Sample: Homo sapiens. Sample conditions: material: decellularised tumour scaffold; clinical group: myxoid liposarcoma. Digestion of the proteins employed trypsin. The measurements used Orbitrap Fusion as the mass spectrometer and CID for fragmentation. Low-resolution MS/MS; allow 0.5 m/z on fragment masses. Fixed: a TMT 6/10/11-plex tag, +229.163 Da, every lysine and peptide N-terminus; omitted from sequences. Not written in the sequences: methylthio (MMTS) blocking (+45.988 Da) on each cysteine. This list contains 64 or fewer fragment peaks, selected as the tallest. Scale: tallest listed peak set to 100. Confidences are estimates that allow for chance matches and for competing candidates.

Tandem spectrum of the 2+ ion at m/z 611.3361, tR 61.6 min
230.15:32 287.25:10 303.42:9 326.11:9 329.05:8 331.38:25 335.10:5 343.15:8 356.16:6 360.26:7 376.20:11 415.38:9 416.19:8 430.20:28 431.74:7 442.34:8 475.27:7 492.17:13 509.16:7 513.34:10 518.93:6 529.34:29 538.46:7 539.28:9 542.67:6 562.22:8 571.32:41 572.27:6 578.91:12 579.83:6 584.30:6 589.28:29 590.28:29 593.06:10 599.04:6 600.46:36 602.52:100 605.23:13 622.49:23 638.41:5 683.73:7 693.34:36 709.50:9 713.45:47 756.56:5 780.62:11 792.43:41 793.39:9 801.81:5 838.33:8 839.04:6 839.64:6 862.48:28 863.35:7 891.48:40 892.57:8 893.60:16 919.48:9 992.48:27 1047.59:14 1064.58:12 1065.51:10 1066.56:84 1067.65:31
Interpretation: TVVALCGQR, 0.99
PTMs: only the fixed ones | Chemical formula: C48[13C]4H93N14[15N]O14S2 | Precursor error: +0.3 ppm | Explained intensity: 46% | Bond coverage: 8 of 8 | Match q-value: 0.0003 | Protein match: CD151 antigen (CD151, P48509) | Order not fixed by the main ion series: none
Matched peaks:
ion	m/z
b1	331.38
y3-NH3	343.15
y3	360.26
b2	430.20
y4-NH3	492.17
y4	509.16
b3	529.34
b4	600.46
parent-H2O^2+	602.52
y5-NH3	605.23
y6	693.34
b5	713.45
y7	792.43
y7 M+1	793.39
b6	862.48
b6 M+1	863.35
y8	891.48
y8 M+1	892.57
b7	919.48
b8	1047.59